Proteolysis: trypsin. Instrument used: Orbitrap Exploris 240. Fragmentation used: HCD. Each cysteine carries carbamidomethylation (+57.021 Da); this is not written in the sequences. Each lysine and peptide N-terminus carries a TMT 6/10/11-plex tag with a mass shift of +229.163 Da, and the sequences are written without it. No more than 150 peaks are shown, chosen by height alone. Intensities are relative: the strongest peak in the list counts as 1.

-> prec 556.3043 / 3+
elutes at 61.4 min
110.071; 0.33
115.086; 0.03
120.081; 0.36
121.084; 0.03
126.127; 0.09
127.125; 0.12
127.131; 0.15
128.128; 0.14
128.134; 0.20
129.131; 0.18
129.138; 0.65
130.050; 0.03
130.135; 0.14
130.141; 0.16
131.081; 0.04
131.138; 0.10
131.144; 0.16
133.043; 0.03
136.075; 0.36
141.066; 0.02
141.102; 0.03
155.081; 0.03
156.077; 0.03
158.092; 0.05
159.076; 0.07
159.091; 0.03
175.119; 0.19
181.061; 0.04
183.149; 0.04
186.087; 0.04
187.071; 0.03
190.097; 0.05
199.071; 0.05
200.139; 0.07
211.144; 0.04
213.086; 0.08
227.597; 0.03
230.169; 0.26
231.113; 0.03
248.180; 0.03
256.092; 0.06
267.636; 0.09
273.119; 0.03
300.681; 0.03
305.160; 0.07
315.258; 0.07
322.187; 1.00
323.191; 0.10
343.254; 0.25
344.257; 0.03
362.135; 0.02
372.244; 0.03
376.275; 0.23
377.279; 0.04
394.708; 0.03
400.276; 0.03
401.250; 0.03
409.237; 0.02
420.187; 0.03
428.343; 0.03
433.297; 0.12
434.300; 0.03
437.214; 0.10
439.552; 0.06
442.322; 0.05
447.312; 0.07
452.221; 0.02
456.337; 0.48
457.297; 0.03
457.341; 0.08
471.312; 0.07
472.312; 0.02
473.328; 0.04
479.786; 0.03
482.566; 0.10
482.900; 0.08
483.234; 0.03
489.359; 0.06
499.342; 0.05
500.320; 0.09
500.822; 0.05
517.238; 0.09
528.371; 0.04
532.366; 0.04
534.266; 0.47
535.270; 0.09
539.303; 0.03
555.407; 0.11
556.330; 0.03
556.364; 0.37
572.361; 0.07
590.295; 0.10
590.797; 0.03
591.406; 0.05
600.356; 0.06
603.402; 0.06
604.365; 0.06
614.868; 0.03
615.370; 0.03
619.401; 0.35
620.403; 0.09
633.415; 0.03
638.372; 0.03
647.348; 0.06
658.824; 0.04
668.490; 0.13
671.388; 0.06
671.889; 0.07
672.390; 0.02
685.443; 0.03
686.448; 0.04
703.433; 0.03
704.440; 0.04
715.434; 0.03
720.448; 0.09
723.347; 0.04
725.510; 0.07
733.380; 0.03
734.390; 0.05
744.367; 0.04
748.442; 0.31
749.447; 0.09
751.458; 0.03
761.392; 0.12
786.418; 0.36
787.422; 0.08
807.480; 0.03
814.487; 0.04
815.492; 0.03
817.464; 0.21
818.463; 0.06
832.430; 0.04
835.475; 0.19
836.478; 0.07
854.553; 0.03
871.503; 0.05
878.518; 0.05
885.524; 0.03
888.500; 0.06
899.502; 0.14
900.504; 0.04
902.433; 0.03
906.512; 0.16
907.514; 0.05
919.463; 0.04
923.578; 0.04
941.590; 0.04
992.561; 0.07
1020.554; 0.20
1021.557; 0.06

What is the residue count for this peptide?
12 residues in total.

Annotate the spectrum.
120.081 imm F | 121.084 imm F 13C | 126.127 reporter ion | 127.125 reporter ion | 127.131 reporter ion | 128.128 reporter ion | 128.134 reporter ion | 129.131 reporter ion | 129.138 reporter ion | 130.135 reporter ion | 130.141 reporter ion | 131.081 int SA-CO | 131.138 reporter ion | 131.144 reporter ion | 136.075 imm Y | 141.066 int SA-H2O | 158.092 y1-NH3 | 159.076 int SA | 175.119 y1 | 183.149 int IP-CO | 186.087 int AN | 211.144 int IP | 213.086 int PD | 230.169 whole tag | 267.636 y4 2+ | 273.119 int SAN | 305.160 y2-NH3 | 315.258 a1 | 322.187 y2 | 323.191 y2 13C | 343.254 b1 | 344.257 b1 13C | 420.187 y3-NH3 | 428.343 a2 | 437.214 y3 | 456.337 b2 | 457.341 b2 13C | 517.238 y4-NH3 | 534.266 y4 | 535.270 y4 13C | 591.406 a3 | 619.401 b3 | 620.403 b3 13C | 647.348 y5 | 720.448 a4 | 744.367 y6-NH3 | 748.442 b4 | 749.447 b4 13C | 761.392 y6 | 807.480 a5 | 817.464 b5-H2O | 818.463 b5-H2O 13C | 832.430 y7 | 835.475 b5 | 836.478 b5 13C | 878.518 a6 | 888.500 b6-H2O | 902.433 y8-NH3 | 906.512 b6 | 907.514 b6 13C | 919.463 y8 | 992.561 a7 | 1020.554 b7 | 1021.557 b7 13C

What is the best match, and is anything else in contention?
LLYESANIPDFR (very strong, 99%)

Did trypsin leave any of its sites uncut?
No, none.

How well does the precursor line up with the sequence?
Taking 556.3049 as the calculated m/z, the error equals -1.1 ppm.

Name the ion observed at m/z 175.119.
That peak, m/z 175.119, is y1: the last residue (R), charge 1+.